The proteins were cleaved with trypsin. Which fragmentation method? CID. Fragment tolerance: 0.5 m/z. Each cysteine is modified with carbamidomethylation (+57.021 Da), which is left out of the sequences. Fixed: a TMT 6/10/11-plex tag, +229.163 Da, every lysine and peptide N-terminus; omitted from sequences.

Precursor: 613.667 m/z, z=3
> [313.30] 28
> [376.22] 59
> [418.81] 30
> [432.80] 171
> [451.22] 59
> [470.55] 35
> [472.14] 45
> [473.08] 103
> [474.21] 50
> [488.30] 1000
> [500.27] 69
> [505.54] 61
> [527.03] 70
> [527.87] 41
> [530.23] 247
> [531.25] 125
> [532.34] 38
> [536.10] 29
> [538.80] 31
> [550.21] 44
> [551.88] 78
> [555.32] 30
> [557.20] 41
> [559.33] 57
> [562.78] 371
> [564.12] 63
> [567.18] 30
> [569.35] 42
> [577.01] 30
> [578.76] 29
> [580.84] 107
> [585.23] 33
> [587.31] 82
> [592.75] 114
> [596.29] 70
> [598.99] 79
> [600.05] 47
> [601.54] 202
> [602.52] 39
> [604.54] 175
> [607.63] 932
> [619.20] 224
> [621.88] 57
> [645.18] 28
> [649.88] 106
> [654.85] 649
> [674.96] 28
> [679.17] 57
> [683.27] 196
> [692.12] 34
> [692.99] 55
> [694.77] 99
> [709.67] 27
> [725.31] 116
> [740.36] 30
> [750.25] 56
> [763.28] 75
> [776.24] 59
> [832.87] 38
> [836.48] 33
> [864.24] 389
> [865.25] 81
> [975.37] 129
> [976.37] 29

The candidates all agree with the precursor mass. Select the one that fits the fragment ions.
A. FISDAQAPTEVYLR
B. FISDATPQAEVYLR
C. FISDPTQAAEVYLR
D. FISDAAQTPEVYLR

B fits best.

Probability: 99%
Ion assignments: 488.30 = y8++, 607.63 = precursor-H2O+++, 864.24 = b6, 530.23 = y9-NH3++ or y9-H2O++, 432.80 = b6++, 975.37 = y8, 580.84 = b9++, 694.77 = b11++, 865.25 = b6 iso1, 763.28 = b5, 451.22 = y3, 679.17 = y5, 750.25 = y6, 550.21 = y4, 692.12 = b4, 538.80 = y9++, 976.37 = y8 iso1